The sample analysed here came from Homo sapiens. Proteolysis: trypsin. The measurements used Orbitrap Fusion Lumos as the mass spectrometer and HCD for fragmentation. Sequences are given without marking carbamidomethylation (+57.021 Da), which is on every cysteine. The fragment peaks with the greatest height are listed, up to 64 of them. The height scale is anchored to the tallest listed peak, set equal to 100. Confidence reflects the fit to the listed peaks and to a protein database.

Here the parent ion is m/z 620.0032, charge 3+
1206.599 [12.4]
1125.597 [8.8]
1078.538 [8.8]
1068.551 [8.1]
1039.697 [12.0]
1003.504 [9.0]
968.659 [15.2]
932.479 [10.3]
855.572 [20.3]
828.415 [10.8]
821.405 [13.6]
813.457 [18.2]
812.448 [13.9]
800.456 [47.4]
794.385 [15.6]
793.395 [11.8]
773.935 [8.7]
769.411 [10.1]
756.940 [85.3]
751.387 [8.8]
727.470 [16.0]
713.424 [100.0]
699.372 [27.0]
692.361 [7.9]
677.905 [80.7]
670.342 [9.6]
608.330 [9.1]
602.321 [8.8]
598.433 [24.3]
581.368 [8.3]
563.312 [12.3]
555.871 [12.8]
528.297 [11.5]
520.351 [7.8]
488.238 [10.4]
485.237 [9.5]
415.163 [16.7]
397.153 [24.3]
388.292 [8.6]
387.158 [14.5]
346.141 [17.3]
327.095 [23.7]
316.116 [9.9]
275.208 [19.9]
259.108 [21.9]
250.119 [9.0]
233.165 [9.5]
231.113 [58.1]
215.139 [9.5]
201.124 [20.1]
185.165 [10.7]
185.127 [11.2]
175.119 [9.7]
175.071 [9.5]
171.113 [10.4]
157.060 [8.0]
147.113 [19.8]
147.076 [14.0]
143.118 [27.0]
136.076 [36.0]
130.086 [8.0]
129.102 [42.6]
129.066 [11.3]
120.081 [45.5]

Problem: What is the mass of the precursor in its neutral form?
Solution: It is 1856.988 Da, since (m/z − 1.00728) × 3 gives that value.

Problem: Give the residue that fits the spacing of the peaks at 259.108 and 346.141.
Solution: The peaks are 87.033 apart, matching serine (S) with residue mass 87.032.

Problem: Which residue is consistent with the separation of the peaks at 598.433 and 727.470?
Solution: gap=129.037; residue=glutamate (E); residue mass=129.043

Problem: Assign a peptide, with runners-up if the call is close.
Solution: [-17.0265]-QFSSADEAALKEPIIKK - confident

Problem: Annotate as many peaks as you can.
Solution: y13^2+ 713.42 | y14^2+ 756.94 | y12^2+ 677.91 | a2 231.11 | y15^2+ 800.46 | imm F 120.08 | y1-18 129.10 | y5 598.43 | b2 259.11 | y7 855.57 | y2 275.21 | y1 147.11 | b3 346.14 | b4-18 415.16 | y6 727.47 | y8 968.66 | int(SS-28) 147.08 | y10^2+ 555.87 | y9 1039.70 | int(ADE) 316.12 | int(SS) 175.07 | y3 388.29 | int(SS-18) 157.06 | y1-17 130.09 | y9^2+ 520.35

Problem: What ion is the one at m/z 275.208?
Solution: That's y2 at m/z 275.208, in other words the last 2 residues (KK), charge 1+.